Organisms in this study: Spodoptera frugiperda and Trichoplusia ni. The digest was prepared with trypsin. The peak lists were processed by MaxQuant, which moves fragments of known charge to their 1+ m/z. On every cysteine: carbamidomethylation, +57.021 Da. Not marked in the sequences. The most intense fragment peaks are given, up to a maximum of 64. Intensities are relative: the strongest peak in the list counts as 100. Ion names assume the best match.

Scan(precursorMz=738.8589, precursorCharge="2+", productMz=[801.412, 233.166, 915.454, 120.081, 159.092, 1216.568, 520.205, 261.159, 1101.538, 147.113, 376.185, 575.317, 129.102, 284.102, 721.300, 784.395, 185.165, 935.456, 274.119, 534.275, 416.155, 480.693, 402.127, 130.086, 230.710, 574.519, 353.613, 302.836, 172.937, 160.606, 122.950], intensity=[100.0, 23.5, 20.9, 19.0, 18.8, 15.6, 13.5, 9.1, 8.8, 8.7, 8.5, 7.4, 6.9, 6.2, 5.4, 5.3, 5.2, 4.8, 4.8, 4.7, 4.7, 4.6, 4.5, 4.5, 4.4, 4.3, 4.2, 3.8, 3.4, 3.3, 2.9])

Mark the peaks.
y1 (147.113); y5 (575.317); y7 (801.412); y8 (915.454); y9 (1101.538); y10 (1216.568); b2 (261.159); b3 (376.185); y1-18 (129.102); y1-17 (130.086); y7-17 (784.395); a2 (233.166); internal-DWN (416.155); imm(F) (120.081); imm(W) (159.092)

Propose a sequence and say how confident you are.
LFDWNPESNNLK (confidence 99%)

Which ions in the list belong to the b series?
b2 and b3.

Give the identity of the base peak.
Identity of m/z 801.412: y7 - the last 7 residues (PESNNLK), charge 1+.

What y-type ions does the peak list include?
y1, y5, y7, y8, y9 and y10.